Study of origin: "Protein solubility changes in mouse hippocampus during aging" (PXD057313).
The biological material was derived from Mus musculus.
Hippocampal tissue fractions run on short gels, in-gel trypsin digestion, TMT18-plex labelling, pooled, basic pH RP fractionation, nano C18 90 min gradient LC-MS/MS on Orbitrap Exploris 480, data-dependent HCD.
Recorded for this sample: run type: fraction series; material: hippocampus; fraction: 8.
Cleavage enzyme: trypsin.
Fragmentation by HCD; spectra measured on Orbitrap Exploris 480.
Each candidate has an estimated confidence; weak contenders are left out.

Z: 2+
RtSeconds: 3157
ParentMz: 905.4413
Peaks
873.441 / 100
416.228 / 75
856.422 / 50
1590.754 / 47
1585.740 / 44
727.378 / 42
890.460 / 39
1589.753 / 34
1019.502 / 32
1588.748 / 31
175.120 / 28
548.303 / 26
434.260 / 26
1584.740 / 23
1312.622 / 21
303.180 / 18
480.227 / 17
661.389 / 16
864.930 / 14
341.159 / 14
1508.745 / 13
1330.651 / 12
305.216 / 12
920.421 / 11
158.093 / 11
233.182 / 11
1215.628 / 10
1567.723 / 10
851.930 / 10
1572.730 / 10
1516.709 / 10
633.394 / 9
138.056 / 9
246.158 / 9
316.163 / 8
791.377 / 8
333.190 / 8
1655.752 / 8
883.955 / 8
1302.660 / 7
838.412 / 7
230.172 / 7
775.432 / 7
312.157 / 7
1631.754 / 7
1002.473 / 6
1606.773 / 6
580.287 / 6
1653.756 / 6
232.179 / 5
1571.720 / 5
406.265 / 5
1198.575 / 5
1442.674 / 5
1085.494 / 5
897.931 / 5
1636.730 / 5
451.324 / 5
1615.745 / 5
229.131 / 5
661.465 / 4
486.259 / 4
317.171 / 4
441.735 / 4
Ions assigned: 158.09: y1-NH3; 175.12: y1; 229.13: y2-NH3; 246.16: y2; 305.22: intact tag; 312.16: PVD internal; 316.16: y3-NH3; 333.19: y3; 406.27: a1; 416.23: y4-CH4SO; 434.26: b1; 480.23: y4; 548.30: b2; 633.39: a3; 661.39: b3; 727.38: y7-CH4SO; 775.43: b4; 791.38: y7; 856.42: y8-CH4SO; 873.44: b5-NH3; 890.46: b5; 920.42: y8; 1002.47: b6-NH3; 1019.50: b6; 1085.49: y10-CH4SO; 1198.58: y11-CH4SO; 1215.63: b8; 1302.66: a9; 1312.62: y12-CH4SO; 1330.65: b9
Match: (+304.21)-ENINDEPVDM(+15.99)SAR, 99%
Bond coverage: 11 of 12; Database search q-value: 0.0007; Species: Mus musculus; Measured neutral mass: 1808.868 Da; Order taken from the database: P7-V8